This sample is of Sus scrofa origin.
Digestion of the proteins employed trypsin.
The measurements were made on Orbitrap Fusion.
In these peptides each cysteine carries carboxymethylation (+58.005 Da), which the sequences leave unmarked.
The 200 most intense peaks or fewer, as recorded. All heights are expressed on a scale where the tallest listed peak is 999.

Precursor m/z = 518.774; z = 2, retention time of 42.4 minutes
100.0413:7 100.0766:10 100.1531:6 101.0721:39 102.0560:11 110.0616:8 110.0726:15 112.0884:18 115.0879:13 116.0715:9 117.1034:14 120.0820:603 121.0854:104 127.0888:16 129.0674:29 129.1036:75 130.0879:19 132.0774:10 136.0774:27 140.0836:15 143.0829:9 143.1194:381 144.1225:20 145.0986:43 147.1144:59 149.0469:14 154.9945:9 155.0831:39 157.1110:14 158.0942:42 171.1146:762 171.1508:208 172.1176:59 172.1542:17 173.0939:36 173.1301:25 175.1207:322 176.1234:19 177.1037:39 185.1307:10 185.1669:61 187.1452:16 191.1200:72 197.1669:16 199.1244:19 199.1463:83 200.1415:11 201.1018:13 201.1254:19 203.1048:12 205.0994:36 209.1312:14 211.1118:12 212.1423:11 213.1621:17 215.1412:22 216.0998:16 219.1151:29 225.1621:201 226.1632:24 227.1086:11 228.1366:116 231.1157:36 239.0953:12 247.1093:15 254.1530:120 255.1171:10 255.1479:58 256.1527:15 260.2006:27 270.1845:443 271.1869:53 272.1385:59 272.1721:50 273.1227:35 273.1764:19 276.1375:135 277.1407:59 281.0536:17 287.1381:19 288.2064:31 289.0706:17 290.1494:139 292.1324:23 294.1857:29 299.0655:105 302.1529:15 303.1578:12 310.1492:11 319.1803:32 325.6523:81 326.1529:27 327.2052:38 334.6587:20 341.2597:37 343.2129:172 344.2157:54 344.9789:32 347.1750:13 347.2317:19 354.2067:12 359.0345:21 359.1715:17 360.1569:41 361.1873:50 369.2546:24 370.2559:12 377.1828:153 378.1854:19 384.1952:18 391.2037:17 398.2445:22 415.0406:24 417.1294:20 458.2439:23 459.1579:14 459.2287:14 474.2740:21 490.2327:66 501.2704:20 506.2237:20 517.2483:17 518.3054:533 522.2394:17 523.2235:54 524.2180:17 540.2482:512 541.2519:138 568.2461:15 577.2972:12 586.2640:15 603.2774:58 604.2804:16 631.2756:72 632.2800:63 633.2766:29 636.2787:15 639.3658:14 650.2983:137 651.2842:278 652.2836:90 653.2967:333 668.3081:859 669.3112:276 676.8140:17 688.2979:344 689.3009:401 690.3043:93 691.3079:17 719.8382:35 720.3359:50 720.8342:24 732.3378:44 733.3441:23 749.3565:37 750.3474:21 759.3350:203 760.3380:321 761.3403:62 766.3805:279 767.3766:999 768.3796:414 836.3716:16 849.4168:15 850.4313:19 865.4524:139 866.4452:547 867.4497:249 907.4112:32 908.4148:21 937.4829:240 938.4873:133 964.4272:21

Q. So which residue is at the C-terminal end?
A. Arginine, i.e. R.

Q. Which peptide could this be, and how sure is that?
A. VAVVQYSDR
Estimated confidence: firm, 99%
Also possible: n/a

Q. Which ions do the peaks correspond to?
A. 175.1207: y(1)+; 290.1494: y(2)+; 377.1828: y(3)+; 540.2482: y(4)+; 668.3081: y(5)+; 334.6587: y(5)++; 767.3766: y(6)+; 384.1952: y(6)++; 866.4452: y(7)+; 937.4829: y(8)+; 171.1146: b(2)+; 270.1845: b(3)+; 369.2546: b(4)+; 157.1110: y(1)-H2O+; 158.0942: y(1)-NH3+; 272.1385: y(2)-H2O+; 273.1227: y(2)-NH3+; 359.1715: y(3)-H2O+; 360.1569: y(3)-NH3+; 522.2394: y(4)-H2O+; 523.2235: y(4)-NH3+; 650.2983: y(5)-H2O+; 651.2842: y(5)-NH3+; 325.6523: y(5)-H2O++; 750.3474: y(6)-NH3+; 849.4168: y(7)-NH3+; 143.1194: a(2)+; 341.2597: a(4)+; 171.1508: int(VV-CO); 199.1463: int(VV); 200.1415: int(VQ-CO); 228.1366: int(VQ); 292.1324: int(QY); 327.2052: int(VVQ); 391.2037: int(VQY); 398.2445: int(AVVQ); 101.0721: Q immonium; 112.0884: R-NH3 immonium; 136.0774: Y immonium; 144.1225: a(2)+ iso1; 172.1176: b(2)+ iso1; 172.1542: int(VV-CO) iso1; 176.1234: y(1)+ iso1; 271.1869: b(3)+ iso1; 326.1529: y(5)-H2O++ iso1; 370.2559: b(4)+ iso1; 378.1854: y(3)+ iso1; 541.2519: y(4)+ iso1; 652.2836: y(5)-NH3+ iso1; 669.3112: y(5)+ iso1; 768.3796: y(6)+ iso1; 867.4497: y(7)+ iso1; 938.4873: y(8)+ iso1